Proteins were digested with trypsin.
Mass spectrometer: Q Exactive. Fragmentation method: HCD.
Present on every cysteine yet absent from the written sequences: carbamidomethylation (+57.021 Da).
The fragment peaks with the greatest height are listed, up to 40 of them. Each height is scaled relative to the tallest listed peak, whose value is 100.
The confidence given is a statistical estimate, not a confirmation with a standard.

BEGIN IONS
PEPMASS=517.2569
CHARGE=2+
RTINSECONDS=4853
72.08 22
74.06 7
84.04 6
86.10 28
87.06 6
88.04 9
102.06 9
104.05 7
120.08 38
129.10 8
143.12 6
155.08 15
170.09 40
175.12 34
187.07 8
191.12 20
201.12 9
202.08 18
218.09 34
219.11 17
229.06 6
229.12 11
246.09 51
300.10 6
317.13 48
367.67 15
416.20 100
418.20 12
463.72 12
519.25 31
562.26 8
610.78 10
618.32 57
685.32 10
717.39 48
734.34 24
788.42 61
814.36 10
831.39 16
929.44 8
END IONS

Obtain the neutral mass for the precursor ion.
1032.499 Da, i.e. (m/z − 1.00728) × 2.

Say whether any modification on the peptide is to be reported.
No modification to report.

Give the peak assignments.
y1 +R (175.12); y4 +GAD (418.20); y5 +T (519.25); y6 +V (618.32); y7 +V (717.39); y8 +A (788.42); b2 +NM (246.09); b3 +A (317.13); b2-NH3 (229.06); b3-NH3 (300.10); a1 (87.06); a2 (218.09); int AD (187.07); int VT (201.12); V immonium (72.08); T immonium (74.06); D immonium (88.04); M immonium (104.05)

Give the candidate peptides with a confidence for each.
NMAVVTGADR
Reliability: high, 99%

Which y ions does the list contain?
y1, y4, y5, y6, y7 and y8.

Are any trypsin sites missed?
No.

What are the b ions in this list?
b2 and b3.

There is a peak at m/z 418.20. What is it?
At m/z 418.20: y4, corresponding to the last 4 residues (GADR), charge 1+.